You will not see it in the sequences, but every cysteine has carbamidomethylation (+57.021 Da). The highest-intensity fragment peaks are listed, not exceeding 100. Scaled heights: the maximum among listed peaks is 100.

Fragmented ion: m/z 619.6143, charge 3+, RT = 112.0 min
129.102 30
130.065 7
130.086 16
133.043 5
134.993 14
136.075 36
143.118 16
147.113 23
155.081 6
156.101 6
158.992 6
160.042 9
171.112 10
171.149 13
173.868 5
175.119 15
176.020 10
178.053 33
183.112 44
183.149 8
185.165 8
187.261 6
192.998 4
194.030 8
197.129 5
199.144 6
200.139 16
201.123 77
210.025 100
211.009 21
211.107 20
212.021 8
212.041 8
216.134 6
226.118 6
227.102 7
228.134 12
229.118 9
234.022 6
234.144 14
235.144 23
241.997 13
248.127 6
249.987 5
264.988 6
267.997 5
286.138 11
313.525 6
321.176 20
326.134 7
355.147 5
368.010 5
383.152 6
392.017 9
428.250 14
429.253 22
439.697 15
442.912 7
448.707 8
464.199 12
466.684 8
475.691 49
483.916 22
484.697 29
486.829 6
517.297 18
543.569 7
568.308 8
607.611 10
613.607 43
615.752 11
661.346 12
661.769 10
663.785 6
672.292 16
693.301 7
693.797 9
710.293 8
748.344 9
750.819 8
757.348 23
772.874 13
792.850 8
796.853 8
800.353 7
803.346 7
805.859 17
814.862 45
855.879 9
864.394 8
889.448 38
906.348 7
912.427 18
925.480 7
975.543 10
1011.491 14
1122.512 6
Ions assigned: [(129.102, "y1-H2O"), (130.086, "y1-NH3"), (147.113, "y1"), (201.123, "a2"), (211.107, "b2-H2O"), (216.134, "y2-H2O"), (229.118, "b2"), (234.144, "y2"), (286.138, "internal-DGL"), (321.176, "y3"), (326.134, "b3-H2O"), (383.152, "b4-H2O"), (517.297, "y5"), (613.607, "precursor-H2O^3"), (615.752, "y12^2"), (661.346, "y7"), (663.785, "y13-NH3^2"), (672.292, "y13^2"), (748.344, "y15-H2O^2"), (757.348, "y15^2"), (805.859, "y16-H2O^2"), (814.862, "y16^2"), (855.879, "y17-NH3^2"), (864.394, "y17^2"), (889.448, "y9")]
Match: EVDGLLTSDPMGSPVSSK plus a calcium ion in place of two protons (+37.947 Da), site not determined
Confidence: very likely
From protein: Ataxin-2-like protein (Atxn2l, Q7TQH0) | Residues: 585-602

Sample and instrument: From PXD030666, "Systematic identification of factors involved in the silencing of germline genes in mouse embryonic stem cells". The sample derives from Mus musculus. Conditions of this sample: material: embryonic stem cells; genotype: Usp7 knockout; treatment: anti-USP7 immunoprecipitation; extract: USP7 immunoprecipitate. Proteins were cut into peptides with trypsin. Spectra were acquired on Q Exactive Plus.